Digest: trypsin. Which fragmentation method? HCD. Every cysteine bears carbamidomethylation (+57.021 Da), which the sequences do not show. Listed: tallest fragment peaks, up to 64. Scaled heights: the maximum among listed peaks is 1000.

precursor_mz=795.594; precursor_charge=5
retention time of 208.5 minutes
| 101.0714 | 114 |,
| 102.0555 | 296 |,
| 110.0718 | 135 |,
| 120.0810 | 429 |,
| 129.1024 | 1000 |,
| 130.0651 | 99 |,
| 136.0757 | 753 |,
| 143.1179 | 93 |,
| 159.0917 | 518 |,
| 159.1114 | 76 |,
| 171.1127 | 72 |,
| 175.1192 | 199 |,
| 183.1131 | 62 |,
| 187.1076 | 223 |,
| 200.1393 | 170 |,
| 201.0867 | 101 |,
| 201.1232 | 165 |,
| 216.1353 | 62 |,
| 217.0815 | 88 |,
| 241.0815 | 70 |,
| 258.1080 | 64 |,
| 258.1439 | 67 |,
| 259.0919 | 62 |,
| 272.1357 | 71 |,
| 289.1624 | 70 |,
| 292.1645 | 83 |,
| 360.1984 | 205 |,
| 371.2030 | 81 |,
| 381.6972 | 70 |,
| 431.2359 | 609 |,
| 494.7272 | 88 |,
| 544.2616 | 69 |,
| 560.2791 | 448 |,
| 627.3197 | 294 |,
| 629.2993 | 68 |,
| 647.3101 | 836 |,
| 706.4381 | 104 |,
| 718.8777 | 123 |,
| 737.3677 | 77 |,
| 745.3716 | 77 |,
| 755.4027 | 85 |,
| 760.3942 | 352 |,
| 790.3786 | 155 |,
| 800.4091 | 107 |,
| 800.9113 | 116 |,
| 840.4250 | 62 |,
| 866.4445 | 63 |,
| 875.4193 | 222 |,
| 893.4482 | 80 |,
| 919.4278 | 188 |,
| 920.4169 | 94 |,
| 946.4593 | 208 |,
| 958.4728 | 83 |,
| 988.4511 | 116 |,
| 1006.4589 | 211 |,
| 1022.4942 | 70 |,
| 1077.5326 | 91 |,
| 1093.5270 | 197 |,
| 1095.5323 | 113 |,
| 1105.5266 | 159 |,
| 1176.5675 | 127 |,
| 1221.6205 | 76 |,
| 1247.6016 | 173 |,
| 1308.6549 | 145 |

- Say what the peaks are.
  175.1192	y1 +R
289.1624	y2 +N
360.1984	y3 +A
431.2359	y4 +A
560.2791	y5 +E
647.3101	y6 +S
760.3942	y7 +L
875.4193	y8 +D
946.4593	y9 +A
1093.5270	y10 +F
1221.6205	y11 +K
1308.6549	y12 +S
718.8777	y13^2 +K
800.4091	y14^2 +Y
893.4482	y15^2 +W
1022.4942	y17^2 +EE
371.2030	b3 +DVR
627.3197	b5 +QQ
790.3786	b6 +Y
919.4278	b7 +E
1006.4589	b8 +S
1105.5266	b9 +V
1176.5675	b10 +A
1247.6016	b11 +A
745.3716	b13^2 +KN
272.1357	y2-NH3
629.2993	y6-H2O
988.4511	b8-H2O
494.7272	b8-H2O^2
544.2616	b9-H2O^2
187.1076	a2
1077.5326	a9
143.1179	int. VA-CO
171.1127	int. VA
183.1131	int. LS-H2O
200.1393	int. AK
201.0867	int. EA
201.1232	int. LS
216.1353	int. KS
217.0815	int. ES
241.0815	int. EE-H2O
258.1080	int. QE
258.1439	int. SVA
259.0919	int. EE
292.1645	int. YK
101.0714	immonium Q
102.0555	immonium E
120.0810	immonium F
136.0757	immonium Y
159.0917	immonium W
800.9113	y14^2 isotope

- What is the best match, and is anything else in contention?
  DVRQQYESVAAKNLQEAEEWYKSKFADLSEAANR
Probability correct: 0.99

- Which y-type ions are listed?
  y1, y2, y3, y4, y5, y6, y7, y8, y9, y10, y11, y12, y13, y14, y15 and y17.

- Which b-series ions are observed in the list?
  b3, b5, b6, b7, b8, b9, b10, b11 and b13.

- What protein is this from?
  Vimentin (VIM, P08670), residues 271 to 304.